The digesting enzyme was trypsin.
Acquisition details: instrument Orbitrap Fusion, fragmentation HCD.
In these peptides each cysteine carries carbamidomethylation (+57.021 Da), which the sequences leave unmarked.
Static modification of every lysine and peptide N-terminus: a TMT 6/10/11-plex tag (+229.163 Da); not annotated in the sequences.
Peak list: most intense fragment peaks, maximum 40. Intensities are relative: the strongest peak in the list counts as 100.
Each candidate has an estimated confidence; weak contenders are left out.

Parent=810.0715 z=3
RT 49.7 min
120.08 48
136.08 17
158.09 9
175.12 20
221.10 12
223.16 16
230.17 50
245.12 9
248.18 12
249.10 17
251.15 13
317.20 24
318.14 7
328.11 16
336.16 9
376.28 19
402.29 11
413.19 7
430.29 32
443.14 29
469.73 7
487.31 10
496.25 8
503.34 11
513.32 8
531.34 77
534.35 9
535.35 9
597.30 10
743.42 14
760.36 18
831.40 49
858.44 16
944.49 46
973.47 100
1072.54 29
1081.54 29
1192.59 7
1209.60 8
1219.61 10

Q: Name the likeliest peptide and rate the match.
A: {"SLTPDDDVFQHLAYTYASR": 0.99}

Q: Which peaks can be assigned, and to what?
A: Imm-F 120.08; Imm-Y 136.08; y1-NH3 158.09; y1 175.12; internal HL-CO 223.16; intact tag 230.17; y2-NH3 245.12; internal HL 251.15; b1 317.20; internal AYT-H2O 318.14; internal PDD 328.11; internal AYT 336.16; a2 402.29; internal FQH 413.19; b2 430.29; internal PDDD 443.14; y4 496.25; a3 503.34; b3-H2O 513.32; b3 531.34; y5 597.30; b5 743.42; y6 760.36; y7 831.40; b6 858.44; y8 944.49; b7 973.47; b8 1072.54; y9 1081.54; y10-NH3 1192.59; y10 1209.60; b9 1219.61

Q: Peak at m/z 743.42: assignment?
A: The ion b5 accounts for m/z 743.42: the first 5 residues (SLTPD), charge 1+.

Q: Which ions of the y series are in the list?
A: y1, y4, y5, y6, y7, y8, y9 and y10.